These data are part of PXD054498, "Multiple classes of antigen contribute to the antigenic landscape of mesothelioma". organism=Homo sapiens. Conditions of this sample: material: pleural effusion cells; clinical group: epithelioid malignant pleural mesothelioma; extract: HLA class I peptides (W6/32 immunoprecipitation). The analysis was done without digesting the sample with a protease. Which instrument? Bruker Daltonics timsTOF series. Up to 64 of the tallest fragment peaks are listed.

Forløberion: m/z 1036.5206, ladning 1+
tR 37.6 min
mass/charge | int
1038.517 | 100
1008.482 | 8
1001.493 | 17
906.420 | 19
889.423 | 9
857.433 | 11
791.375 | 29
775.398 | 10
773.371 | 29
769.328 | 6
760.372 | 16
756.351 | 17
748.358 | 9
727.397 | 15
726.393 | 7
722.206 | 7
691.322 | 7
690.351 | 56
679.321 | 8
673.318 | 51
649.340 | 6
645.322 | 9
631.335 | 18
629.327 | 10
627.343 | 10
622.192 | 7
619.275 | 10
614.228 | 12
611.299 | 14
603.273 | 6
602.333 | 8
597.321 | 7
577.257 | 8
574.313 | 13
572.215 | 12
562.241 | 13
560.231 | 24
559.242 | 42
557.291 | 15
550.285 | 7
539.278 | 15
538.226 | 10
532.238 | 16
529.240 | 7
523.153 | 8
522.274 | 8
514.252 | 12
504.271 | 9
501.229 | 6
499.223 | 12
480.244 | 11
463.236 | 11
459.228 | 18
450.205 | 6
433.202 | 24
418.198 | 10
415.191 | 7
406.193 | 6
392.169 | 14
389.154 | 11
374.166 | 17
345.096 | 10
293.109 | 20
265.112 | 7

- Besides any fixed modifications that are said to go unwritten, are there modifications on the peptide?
  Modifications to report: none.

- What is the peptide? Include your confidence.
  EYVANLTNL
Estimated probability: 99%

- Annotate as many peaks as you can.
  a2	265.112
b2	293.109
b3	392.169
b4	463.236
y5-NH3	557.291
b5-H2O	559.242
b5-NH3	560.231
y5	574.313
b5	577.257
y6-H2O	627.343
b6-NH3	673.318
b6	690.351
y7-H2O	726.393
y7-NH3	727.397
b7-H2O	773.371
b7	791.375

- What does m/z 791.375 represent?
  The signal at m/z 791.375 corresponds to b7, namely the first 7 residues (EYVANLT), charge 1+.